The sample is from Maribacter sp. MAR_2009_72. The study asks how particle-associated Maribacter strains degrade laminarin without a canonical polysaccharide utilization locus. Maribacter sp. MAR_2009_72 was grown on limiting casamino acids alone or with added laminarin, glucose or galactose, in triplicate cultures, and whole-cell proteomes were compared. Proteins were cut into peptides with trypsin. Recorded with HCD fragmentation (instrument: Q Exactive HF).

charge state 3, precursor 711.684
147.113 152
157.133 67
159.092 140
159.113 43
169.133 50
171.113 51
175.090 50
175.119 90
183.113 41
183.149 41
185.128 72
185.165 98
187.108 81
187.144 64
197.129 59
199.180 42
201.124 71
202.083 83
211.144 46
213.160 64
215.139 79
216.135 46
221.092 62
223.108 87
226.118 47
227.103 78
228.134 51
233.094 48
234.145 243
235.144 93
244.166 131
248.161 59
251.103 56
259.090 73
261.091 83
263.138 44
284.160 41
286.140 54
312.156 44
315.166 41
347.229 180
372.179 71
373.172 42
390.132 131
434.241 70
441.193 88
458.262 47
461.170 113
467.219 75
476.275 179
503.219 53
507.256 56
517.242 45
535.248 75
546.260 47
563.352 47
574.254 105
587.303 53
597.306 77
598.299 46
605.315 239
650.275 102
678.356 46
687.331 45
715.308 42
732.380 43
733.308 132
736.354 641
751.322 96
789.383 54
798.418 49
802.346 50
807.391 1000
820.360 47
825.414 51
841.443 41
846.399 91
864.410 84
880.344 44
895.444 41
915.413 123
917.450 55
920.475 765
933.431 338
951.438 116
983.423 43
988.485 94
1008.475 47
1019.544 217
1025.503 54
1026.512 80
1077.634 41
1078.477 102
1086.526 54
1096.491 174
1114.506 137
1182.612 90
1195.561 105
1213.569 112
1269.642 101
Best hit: YGGSGLDTLSYVLAMEEISK
Confidence: tentative
Alternatives: YGGSGLDTLSYVLAMEELSK (tentative)
The I/L forms fit the peaks equally well.
Fragment annotation, assuming the first: 147.113 y1; 234.145 y2; 347.229 y3; 476.275 y4; 605.315 y5; 736.354 y6; 807.391 y7; 920.475 y8; 1019.544 y9; 1182.612 y10; 1269.642 y11; 221.092 b2; 535.248 b6; 650.275 b7; 751.322 b8; 864.410 b9; 951.438 b10; 1114.506 b11; 1213.569 b12; 216.135 y2-H2O; 458.262 y4-H2O; 587.303 y5-H2O; 789.383 y7-H2O; 517.242 b6-H2O; 733.308 b8-H2O; 846.399 b9-H2O; 933.431 b10-H2O; 1096.491 b11-H2O; 1195.561 b12-H2O; 507.256 a6; 157.133 internal-LA-CO; 171.113 internal-GL; 183.113 internal-LS-H2O; 185.128 internal-LA; 185.165 internal-VL-CO; 187.144 internal-TL-CO; 197.129 internal-TL-H2O; 201.124 internal-LS; 202.083 internal-GGS; 213.160 internal-VL; 215.139 internal-TL; 223.108 internal-SY-CO; 233.094 internal-ME-CO; 235.144 internal-YV-CO; 251.103 internal-SY; 259.090 internal-EE; 261.091 internal-ME; 263.138 internal-YV; 286.140 internal-GLD; 315.166 internal-GSGL; 372.179 internal-EEI; 373.172 internal-SGLD; 390.132 internal-MEE; 461.170 internal-AMEE; 503.219 internal-MEEI